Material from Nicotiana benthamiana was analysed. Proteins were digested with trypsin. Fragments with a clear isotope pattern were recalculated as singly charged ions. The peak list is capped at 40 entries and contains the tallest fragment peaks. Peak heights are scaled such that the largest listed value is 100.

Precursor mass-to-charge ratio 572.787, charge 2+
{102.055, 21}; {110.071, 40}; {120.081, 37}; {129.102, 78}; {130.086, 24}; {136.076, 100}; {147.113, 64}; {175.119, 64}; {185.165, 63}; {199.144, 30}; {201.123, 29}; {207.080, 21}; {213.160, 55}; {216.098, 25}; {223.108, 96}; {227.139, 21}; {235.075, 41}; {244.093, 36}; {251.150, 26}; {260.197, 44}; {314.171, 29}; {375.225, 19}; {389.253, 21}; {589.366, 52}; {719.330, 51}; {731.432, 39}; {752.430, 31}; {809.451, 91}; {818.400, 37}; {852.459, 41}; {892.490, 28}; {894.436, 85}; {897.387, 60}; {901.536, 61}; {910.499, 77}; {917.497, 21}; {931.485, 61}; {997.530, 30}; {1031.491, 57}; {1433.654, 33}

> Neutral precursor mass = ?
Multiplying (m/z − 1.00728) by 2 gives a neutral mass of 1143.559 Da.

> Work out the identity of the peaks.
136.076: immonium Y; 809.451: y7; 910.499: y8; 175.119: y1; 589.366: y5; 235.075: b2; 752.430: y6; 997.530: y9; 892.490: y8-18; 389.253: y3; 207.080: a2

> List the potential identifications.
M[+15.9949]STGYSILTR
Certainty: 99%

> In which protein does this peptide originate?
Proteasome subunit beta (LOC107764037, A0A1S3XDX4, Nicotiana tabacum), residues 35 to 44.

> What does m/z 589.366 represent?
The peak at m/z 589.366 comes from y5, that is, the last 5 residues (SILTR), charge 1+.

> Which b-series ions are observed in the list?
b2.

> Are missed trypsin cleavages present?
None.